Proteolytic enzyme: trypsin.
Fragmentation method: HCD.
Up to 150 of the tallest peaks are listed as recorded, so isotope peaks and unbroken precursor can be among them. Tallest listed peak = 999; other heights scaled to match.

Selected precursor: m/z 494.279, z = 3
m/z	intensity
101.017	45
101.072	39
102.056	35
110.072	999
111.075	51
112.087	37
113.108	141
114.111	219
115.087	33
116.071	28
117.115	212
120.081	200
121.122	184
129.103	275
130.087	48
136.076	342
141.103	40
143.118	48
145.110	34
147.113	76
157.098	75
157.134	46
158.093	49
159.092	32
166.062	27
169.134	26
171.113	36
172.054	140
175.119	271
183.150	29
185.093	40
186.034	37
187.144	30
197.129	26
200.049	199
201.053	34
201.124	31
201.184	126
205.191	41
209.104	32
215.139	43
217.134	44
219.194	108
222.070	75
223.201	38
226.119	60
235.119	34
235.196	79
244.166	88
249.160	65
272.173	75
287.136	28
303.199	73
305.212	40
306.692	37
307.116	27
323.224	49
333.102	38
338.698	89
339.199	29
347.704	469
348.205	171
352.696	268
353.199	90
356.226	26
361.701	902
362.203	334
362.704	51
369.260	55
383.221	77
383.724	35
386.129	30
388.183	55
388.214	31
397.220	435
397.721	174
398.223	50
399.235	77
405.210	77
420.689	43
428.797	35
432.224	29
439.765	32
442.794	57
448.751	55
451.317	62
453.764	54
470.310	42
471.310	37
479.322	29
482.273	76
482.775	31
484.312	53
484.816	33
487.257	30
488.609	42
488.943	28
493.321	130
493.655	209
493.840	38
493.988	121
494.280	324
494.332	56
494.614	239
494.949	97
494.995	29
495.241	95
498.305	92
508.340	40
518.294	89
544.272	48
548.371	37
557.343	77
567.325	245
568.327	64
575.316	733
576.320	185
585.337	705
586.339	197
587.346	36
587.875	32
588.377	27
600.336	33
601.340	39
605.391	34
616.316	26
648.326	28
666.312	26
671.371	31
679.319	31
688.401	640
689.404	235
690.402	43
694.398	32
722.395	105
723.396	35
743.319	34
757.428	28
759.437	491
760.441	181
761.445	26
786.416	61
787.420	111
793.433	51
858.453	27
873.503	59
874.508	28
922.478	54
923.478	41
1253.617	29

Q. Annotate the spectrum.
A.
- immonium E, 102.056
- immonium H, 110.072
- immonium H isotope, 111.075
- immonium R-NH3, 112.087
- internal-LG-CO, 143.118
- y1-NH3, 158.093
- internal-LG, 171.113
- y1, 175.119
- internal-LT-CO, 187.144
- internal-LT-H2O, 197.129
- internal-HA, 209.104
- internal-LT, 215.139
- y2-NH3, 287.136
- b6-H2O++, 352.696
- b6-H2O++ isotope, 353.199
- b6++, 361.701
- b6++ isotope, 362.203
- b6++ 2nd isotope, 362.704
- y3-NH3, 388.183
- b7-H2O++, 388.214
- b7++, 397.220
- b7++ isotope, 397.721
- b7++ 2nd isotope, 398.223
- b3, 399.235
- y3, 405.210
- y8++, 448.751
- b8++, 453.764
- a4, 470.310
- b9++, 482.273
- b9++ isotope, 482.775
- precursor-NH3+++, 488.609
- precursor-NH3+++ isotope, 488.943
- precursor+++, 494.280
- precursor+++ isotope, 494.614
- precursor+++ 2nd isotope, 494.949
- b4, 498.305
- y4, 518.294
- a5, 557.343
- b5-H2O, 567.325
- b5-H2O isotope, 568.327
- y5, 575.316
- y5 isotope, 576.320
- b5, 585.337
- b5 isotope, 586.339
- b5 2nd isotope, 587.346
- y6-NH3, 671.371
- y6, 688.401
- y6 isotope, 689.404
- y6 2nd isotope, 690.402
- a6, 694.398
- b6, 722.395
- b6 isotope, 723.396
- y7, 759.437
- y7 isotope, 760.441
- y7 2nd isotope, 761.445
- b7, 793.433

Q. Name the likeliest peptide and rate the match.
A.
* RIEVSHALGLTER	0.99

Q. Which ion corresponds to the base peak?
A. That's immonium H at m/z 110.072, in other words the immonium ion of histidine.